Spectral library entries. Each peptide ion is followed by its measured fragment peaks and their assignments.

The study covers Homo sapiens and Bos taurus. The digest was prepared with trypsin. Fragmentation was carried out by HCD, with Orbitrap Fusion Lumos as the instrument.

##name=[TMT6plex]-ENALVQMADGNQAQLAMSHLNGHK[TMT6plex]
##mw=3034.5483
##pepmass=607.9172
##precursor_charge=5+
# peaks
110.071=4 "Imm-H"
167.081=3
175.090=3
184.108=3
200.103=3 "int QA"
228.134=6 "int VQ"
230.170=12 "tag ion"
287.098=3 "int DGN"
313.187=4 "int AQL"
329.192=3
359.213=5 "b1"
376.275=36 "y1"
378.726=3
400.275=4
467.774=8 "y6++"
469.167=4
471.313=8
473.255=25 "b2"
486.194=3
489.359=17
511.290=12 "y7++"
512.264=3
513.334=10 "y2"
516.297=19 "a3"
540.260=3
544.292=87 "b3"
558.345=6
570.356=18 "y3"
576.810=8 "y8++"
610.285=4
612.329=16 "y9++"
617.382=6
629.381=13 "a4"
636.428=9
657.376=100 "b4"
658.433=8
667.372=4 "y4-NH3"
668.332=3
668.871=14 "y10++"
669.372=15 "y10++ 13C"
681.380=4
684.399=31 "y4"
686.403=21
723.369=5
723.895=4 "y11-H2O++"
724.388=10 "y11-NH3++"
728.450=3 "a5"
732.900=5 "y11++"
733.402=6 "y11++ 13C"
750.471=4
756.445=35 "b5"
768.419=10 "y12++"
797.482=19 "y5"
823.937=4 "y13-NH3++"
824.436=5 "y13-NH3++ 13C"
872.529=4
884.503=18 "b6"
914.514=10
934.541=7 "y6"
1021.573=9 "y7"
1030.597=7
1152.613=5 "y8"
1188.586=3
1223.651=5 "y9"
ID confidence: firm

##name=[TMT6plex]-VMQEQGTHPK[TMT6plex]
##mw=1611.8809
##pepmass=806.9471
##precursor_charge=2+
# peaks
110.071=5 "Imm-H"
186.152=5
230.170=58 "tag ion"
248.180=2
301.243=21 "a1"
317.203=3
318.212=4
319.209=3
329.238=25 "b1"
359.212=3
376.275=12 "y1"
456.774=3
460.278=19 "b2"
473.328=100 "y2"
477.305=3
487.271=4
560.341=7 "a3"
588.337=16 "b3"
592.374=2 "y3-H2O"
610.387=9 "y3"
619.306=6 "b9++"
647.301=3
689.383=12 "a4"
716.323=3
717.378=19 "b4"
728.881=3
734.402=3
746.691=4
768.455=10 "y5"
771.952=3
779.336=13
798.438=5 "prec-NH3++"
798.959=3
812.333=4
817.443=5 "a5"
845.438=12 "b5"
879.488=6 "y6-NH3"
896.514=3 "y6"
902.459=19 "b6"
919.485=3
959.481=6
975.510=13 "a7"
985.494=6 "b7-H2O"
986.445=3
995.941=3
1003.506=20 "b7"
1025.554=4 "y7"
1068.543=3
1094.565=4
1096.540=4
1112.569=15 "a8"
1122.554=4 "b8-H2O"
1123.554=4 "b8-H2O 13C"
1140.565=19 "b8"
1172.083=2
1284.655=7 "y9"
1384.723=3
1438.729=3
1440.752=6
1454.754=4
1455.756=5
1456.763=10
1457.767=13
1458.771=18
ID confidence: firm

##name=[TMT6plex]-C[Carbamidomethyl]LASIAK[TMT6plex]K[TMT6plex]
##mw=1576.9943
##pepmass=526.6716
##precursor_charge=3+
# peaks
110.071=5
146.858=8
146.860=15
146.863=9
173.149=8
176.159=7
188.159=5
230.170=92 "tag ion"
248.180=16
332.219=6
343.254=14
362.205=19 "a1"
376.275=28 "y1"
390.200=31 "b1"
456.338=7
475.289=9 "a2"
488.982=6
494.656=27
500.660=26
502.847=10 "y5++"
503.284=25 "b2"
538.365=16 "y6++"
574.321=19 "b3"
575.408=5
594.906=11 "y7++"
595.409=11 "y7++ 13C"
602.370=10
611.376=6
643.343=6 "b4-H2O"
649.450=7
661.353=24 "b4"
662.918=7
663.921=7
664.419=7
669.412=6
672.425=5
674.921=12
675.423=16
677.920=6
702.433=6
710.409=5
710.440=53
710.941=81
711.441=87
711.944=100
733.533=5 "y2"
774.438=9 "b5"
804.569=10 "y3"
845.472=9 "b6"
848.560=7
850.566=5
895.547=10
896.545=15
898.554=17
921.602=6
1031.684=5
1045.609=6
1076.724=6
1191.712=9
1261.747=19
1265.749=22
1266.750=27
1268.770=14
1269.763=16
ID confidence: firm

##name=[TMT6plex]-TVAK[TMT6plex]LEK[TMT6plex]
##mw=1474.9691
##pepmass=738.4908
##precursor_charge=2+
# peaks
146.852=4
146.854=5
146.859=38
146.862=41
146.865=15
155.126=4
156.123=4
157.133=5
159.133=4
173.149=6
186.153=5
230.170=75 "tag ion"
303.222=10 "a1"
331.217=23 "b1"
376.276=23 "y1"
386.259=5
402.290=6 "a2"
430.285=17 "b2"
501.323=11 "b3"
505.317=13 "y2"
518.350=6
550.858=5 "b6++"
573.386=7 "y6++"
618.402=18 "y3"
660.430=4
660.902=4
660.933=6
671.428=4 "int AK[TMT6plex]LE"
703.464=5
704.462=7
716.479=7
720.467=4
729.486=7 "prec-H2O++"
729.988=7 "prec-H2O++ 13C"
742.499=4
816.547=5
817.538=6
819.537=6
830.585=12 "a4"
858.580=28 "b4"
891.580=5
943.670=5 "a5"
945.589=6
971.664=13 "b5"
975.657=11 "y4"
990.645=4
1046.696=18 "y5"
1100.706=14 "b6"
1118.720=12
1145.765=11 "y6"
1159.724=5
1165.745=5
1167.738=7
1230.615=4
1246.812=22
1300.833=4
1302.838=4
1303.835=7
1317.850=25
1318.851=40
1319.850=68
1320.857=94
1321.781=4
1321.859=100
ID confidence: firm

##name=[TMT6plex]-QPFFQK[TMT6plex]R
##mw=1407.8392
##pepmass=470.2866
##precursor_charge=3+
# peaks
111.682=4
116.250=4
116.686=4
120.081=26 "Imm-F"
141.340=4
151.614=6
153.012=5
154.141=5
161.187=5
168.177=5
175.119=28 "y1"
178.256=11
186.153=11
217.133=22
222.975=6
228.302=5
230.170=86 "tag ion"
230.364=5
245.128=14
248.180=14
251.169=5
257.023=6
294.154=6
301.243=6
322.357=6
329.238=16
330.234=25 "a1"
358.228=100 "b1"
398.518=7
420.595=7
455.281=14 "b2"
466.569=6
478.291=6
515.349=12 "y2-NH3"
520.254=6 "int PFFQ"
526.316=52 "y6++"
532.376=6 "y2"
545.366=6
573.360=8
590.846=8
602.349=30 "b3"
625.864=8
626.365=25
627.869=43
629.361=11
653.385=6
785.406=10
791.481=14
807.505=7 "y4"
811.097=6
876.473=6
877.474=12 "b5"
894.501=18
896.508=25
1034.593=8 "y6-NH3"
1035.602=9 "y6-NH3 13C"
1051.623=22 "y6"
1052.623=22 "y6 13C"
1092.590=7
1095.600=11
1097.594=8
1098.615=17
1099.615=19
1170.792=6
ID confidence: firm

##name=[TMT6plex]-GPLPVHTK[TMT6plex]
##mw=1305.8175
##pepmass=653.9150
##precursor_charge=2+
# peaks
110.071=3 "Imm-H"
146.859=14
146.861=19
146.864=10
146.866=4
156.123=5
173.149=5
175.119=5
175.156=3
186.153=6
188.159=5
209.161=3
221.795=3
229.167=5
230.170=100 "tag ion"
244.478=3
246.499=3
248.181=4
268.165=6
278.182=5
287.191=16 "b1"
333.216=5
349.244=5
361.210=11
376.275=37 "y1"
377.238=15
384.244=4 "b2"
432.248=5
433.297=18
434.260=4
435.235=5 "int PVHT"
452.270=11
469.333=19 "a3"
477.323=30 "y2"
497.328=22 "b3"
499.297=10
503.285=6
532.364=6
538.731=4
580.365=6
596.370=5 "y3-H2O"
614.381=15 "y3"
624.380=4
637.384=11
645.385=5
665.455=6 "a5"
671.404=4
677.349=5
687.897=3
693.448=15 "b5"
757.811=3
805.495=7
810.502=26 "y5"
830.506=9 "b6"
923.586=4 "y6"
947.571=4
1077.661=5
1078.613=4
1148.698=7
1149.697=9
1150.641=5
1151.641=6
1151.706=9
1152.707=10
ID confidence: firm